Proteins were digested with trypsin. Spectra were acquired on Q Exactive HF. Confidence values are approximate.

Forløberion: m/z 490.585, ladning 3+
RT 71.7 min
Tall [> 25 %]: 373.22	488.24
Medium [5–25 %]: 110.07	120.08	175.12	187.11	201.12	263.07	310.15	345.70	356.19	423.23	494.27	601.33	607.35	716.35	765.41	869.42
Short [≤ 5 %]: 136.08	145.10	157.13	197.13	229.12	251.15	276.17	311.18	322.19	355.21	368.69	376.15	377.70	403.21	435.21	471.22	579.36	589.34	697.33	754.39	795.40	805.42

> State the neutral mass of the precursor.
By the relation M = (m/z − 1.00728) × 3, M is 1468.733 Da.

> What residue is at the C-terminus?
Arginine [R].

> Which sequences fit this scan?
* TAHIALM(+15.99)DIDPTR (99%)

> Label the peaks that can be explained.
y3 373.22
y4 488.24
b6 607.35
b5 494.27
b3 310.15
y1 175.12
y6 716.35
b8 869.42
b4 423.23
DI-CO internal 201.12
M(+15.99)D internal 263.07
y5 601.33
y3-NH3 356.19
immonium H 110.07
b7 754.39
y2 276.17
HI internal 251.15
b8-CH4SO 805.42
y3-H2O 355.21
a6 579.36
b6-H2O 589.34
DI internal 229.12
b7-H2O(2+) 368.69
LM(+15.99)D internal 376.15
b7(2+) 377.70
a2 145.10
b8(2+) 435.21
y4-NH3 471.22
AHI internal 322.19

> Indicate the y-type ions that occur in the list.
y1, y2, y3, y4, y5 and y6.

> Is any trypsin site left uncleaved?
No missed sites.

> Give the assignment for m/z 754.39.
The peak at m/z 754.39 belongs to b7, i.e. the first 7 residues (TAHIALM), charge 1+.